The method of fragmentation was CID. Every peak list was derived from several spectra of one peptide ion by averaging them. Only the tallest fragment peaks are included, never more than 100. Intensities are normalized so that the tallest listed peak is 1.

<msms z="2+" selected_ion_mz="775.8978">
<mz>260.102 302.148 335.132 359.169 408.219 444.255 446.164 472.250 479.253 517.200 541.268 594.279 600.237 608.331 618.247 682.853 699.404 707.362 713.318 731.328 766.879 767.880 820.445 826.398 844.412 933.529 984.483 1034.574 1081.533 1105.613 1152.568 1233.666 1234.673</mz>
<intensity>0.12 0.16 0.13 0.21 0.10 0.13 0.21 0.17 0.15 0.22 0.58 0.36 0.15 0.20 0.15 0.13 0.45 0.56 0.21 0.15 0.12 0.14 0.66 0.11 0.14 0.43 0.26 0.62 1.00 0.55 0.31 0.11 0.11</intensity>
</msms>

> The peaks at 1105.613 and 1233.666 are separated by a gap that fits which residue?
The observed gap, 128.053, agrees with the residue mass of glutamine (Q), 128.059.

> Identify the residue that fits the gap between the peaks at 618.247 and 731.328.
Gap 113.081: leucine or isoleucine (L/I), residue mass 113.084.

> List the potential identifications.
ADMQATLLLDAFNK, 99%

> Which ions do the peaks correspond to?
260.102 (internal MQ) | 408.219 (y(3)) | 446.164 (b(4)) | 479.253 (y(4)) | 517.200 (b(5)) | 594.279 (y(5)) | 600.237 (b(6)-18) | 608.331 (y(11)-18^2+) | 618.247 (b(6)) | 682.853 (y(12)^2+) | 707.362 (y(6)) | 713.318 (b(7)-18) | 731.328 (b(7)) | 766.879 (precursor-18^2+) | 820.445 (y(7)) | 826.398 (b(8)-18) | 844.412 (b(8)) | 933.529 (y(8)) | 1034.574 (y(9)) | 1105.613 (y(10)) | 1233.666 (y(11)) | 1234.673 (y(11) 13C)

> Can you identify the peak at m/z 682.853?
The annotation at m/z 682.853 is y(12)^2+, which stands for the last 12 residues (MQATLLLDAFNK), charge 2+.